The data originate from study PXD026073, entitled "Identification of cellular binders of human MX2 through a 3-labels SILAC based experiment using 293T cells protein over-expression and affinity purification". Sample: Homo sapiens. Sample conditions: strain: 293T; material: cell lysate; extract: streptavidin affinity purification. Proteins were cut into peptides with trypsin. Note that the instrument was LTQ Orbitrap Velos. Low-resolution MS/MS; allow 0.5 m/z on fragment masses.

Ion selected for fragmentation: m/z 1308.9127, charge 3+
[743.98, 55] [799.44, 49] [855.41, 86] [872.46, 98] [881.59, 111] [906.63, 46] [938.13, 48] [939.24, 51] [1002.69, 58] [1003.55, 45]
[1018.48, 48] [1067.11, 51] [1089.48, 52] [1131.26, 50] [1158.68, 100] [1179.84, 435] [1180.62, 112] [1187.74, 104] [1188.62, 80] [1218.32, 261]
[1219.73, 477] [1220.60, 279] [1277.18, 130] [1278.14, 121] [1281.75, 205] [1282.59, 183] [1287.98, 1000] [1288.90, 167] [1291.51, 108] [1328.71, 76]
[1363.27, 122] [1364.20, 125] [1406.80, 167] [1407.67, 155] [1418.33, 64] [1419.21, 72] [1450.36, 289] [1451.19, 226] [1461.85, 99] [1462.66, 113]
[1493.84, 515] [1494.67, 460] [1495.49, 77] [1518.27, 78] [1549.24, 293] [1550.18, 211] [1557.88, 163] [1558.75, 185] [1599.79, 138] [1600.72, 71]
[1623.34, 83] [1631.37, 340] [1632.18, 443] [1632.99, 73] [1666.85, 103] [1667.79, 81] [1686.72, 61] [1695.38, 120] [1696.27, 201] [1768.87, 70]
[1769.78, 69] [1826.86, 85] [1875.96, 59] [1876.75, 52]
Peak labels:
y7: 855.41
y8 +Y: 1018.48
y9 +A: 1089.48
y12²⁺ +HLM[Oxidation]: 743.98
y14²⁺ +FQ: 881.59
y16²⁺ +EI: 1002.69
y17²⁺ +E: 1067.11
y20²⁺ +SSM: 1219.73
y21²⁺ +D: 1277.18
y23²⁺ +AT: 1363.27
y24²⁺ +S: 1406.80
y25²⁺ +S: 1450.36
y26²⁺ +S: 1493.84
y27²⁺ +Q: 1557.88
y28²⁺ +F: 1631.37
y29²⁺ +A: 1666.85
y30²⁺ +G: 1695.38
y31³⁺ +F: 1179.84
b8: 939.24
b33²⁺: 1875.96
Candidates, best first: {"SWDFGAFQSSSATDSSMEEIFQHLM[Oxidation]AYHQEASKR": "fairly confident, 95%"}
Modified residues: oxidation on M25; Calculated mass: 3923.7156 Da; Precursor mass error: +0.2 ppm; Explained intensity: 34%; Bonds covered: 19 of 33; Source protein: Interferon-induced GTP-binding protein Mx1 (MX1, P20591); Residues: 558-591; Residues the ladder does not order: S1-D3, A12-T13, S15-M17, E19-I20, F21-Q22, H23-M25, H28-K33